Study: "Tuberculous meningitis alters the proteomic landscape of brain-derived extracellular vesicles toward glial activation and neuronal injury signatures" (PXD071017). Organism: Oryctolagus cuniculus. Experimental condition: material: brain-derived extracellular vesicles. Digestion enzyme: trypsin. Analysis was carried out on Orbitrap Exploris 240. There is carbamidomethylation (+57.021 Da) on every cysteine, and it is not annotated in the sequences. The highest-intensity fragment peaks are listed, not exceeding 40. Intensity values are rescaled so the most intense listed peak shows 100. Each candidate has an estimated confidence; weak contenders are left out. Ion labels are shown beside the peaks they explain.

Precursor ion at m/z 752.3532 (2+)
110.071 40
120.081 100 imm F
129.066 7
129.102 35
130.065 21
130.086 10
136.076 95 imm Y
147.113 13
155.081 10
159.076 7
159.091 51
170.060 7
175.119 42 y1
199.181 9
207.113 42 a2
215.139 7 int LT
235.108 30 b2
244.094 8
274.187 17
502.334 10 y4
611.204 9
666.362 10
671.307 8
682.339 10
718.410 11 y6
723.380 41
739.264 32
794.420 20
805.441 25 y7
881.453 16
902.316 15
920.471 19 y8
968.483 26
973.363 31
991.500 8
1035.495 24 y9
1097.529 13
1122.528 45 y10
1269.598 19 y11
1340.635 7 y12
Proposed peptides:
#1 YAFSDDSSELTIR [high]
PTMs: none
Precursor mass error: +2.0 ppm
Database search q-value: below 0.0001
Protein's organism: Oryctolagus cuniculus
Precursor neutral mass: 1502.692 Da